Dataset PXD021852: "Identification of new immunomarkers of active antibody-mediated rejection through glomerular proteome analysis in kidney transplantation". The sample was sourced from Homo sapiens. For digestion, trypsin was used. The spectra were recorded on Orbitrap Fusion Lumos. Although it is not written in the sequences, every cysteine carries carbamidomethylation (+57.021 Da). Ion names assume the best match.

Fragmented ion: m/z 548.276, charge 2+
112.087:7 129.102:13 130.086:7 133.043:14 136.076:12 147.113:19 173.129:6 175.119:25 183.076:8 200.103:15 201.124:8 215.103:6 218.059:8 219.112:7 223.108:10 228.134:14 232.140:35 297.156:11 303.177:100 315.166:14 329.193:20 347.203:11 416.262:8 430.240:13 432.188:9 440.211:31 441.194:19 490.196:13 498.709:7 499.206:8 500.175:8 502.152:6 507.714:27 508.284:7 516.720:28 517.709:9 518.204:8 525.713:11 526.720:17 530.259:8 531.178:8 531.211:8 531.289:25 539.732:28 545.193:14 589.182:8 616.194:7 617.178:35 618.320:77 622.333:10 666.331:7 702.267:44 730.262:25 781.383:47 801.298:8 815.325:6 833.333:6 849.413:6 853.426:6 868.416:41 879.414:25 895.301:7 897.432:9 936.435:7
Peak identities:
175.119: y1 +R
232.140: y2 +G
329.193: y3 +P
430.240: y4 +T
531.289: y5 +T
618.320: y6 +S
781.383: y7 +Y
868.416: y8 +S
228.134: b3 +GGL
315.166: b4 +S
297.156: b4-18
112.087: imm(R-17)
136.076: imm(Y)
Best match: GGLSYSTTPGR 0.99
Modified residues: none | Calculated monoisotopic mass: 1094.5356 Da | Bond coverage: 8 of 10 | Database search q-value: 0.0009 | From protein: Keratin, type II cuticular Hb5 (KRT85, P78386) | Protein's organism: Homo sapiens | Precursor neutral mass: 1094.537 Da | Order not shown by the fragments: G1-L3